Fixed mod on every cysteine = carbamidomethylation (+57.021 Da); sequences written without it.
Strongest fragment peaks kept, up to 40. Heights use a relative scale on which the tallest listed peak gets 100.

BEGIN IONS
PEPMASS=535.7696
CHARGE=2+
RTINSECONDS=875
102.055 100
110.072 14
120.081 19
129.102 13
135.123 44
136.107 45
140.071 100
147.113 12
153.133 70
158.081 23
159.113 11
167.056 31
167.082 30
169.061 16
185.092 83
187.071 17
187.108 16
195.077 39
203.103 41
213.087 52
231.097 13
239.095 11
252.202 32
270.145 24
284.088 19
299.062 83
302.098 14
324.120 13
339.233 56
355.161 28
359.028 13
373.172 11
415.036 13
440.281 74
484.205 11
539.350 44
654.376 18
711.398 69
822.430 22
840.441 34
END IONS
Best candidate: ETEGDVTSVK[+6.0201] - high
Elemental formula: C37[13C]6H73N11O20
Monoisotopic mass: 1069.5235 Da
Matched intensity: 59%
Backbone bonds with an ion: 8 of 9
Measured neutral mass: 1069.525 Da
Interpreted peaks:
153.133  y1
252.202  y2
339.233  y3
440.281  y4
539.350  y5
654.376  y6
711.398  y7
840.441  y8
231.097  b2
135.123  y1-H2O
136.107  y1-NH3
822.430  y8-H2O
213.087  b2-H2O
102.055  a1
203.103  a2
159.113  int(SV-CO)
169.061  int(EG-H2O)
187.071  int(EG)
187.108  int(SV)
284.088  int(EGD-H2O)
302.098  int(EGD)
373.172  int(GDVT)

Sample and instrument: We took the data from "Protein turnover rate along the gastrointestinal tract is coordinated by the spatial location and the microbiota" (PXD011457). The sample was obtained from Mus musculus. Experimental condition: treatment: germ-free. The protease here was trypsin. These are HCD spectra.